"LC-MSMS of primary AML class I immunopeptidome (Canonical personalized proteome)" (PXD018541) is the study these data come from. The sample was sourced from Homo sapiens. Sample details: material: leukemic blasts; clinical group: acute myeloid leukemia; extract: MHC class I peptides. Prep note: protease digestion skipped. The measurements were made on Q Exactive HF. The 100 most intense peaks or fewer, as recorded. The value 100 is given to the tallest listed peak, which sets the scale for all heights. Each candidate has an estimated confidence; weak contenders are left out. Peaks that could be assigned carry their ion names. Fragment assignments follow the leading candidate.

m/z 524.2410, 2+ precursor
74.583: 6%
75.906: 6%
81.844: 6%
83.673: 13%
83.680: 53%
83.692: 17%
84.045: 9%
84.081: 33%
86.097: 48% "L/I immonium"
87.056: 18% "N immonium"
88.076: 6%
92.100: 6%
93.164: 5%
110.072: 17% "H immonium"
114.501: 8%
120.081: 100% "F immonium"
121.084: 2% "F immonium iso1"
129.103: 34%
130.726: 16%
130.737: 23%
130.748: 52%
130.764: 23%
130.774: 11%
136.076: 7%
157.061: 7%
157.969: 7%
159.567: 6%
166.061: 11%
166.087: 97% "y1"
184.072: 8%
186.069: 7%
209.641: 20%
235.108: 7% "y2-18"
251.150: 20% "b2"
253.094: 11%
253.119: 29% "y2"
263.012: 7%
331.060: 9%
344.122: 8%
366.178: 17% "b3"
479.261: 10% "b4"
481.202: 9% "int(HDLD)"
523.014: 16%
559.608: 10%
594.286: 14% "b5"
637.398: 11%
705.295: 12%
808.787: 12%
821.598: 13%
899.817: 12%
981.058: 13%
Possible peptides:
1. IHDLDSNSF 99%
Modifications: none | Chemical formula: C45H66N12O17 | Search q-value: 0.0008 | Residues the ladder does not order: I1-H2, S6-N7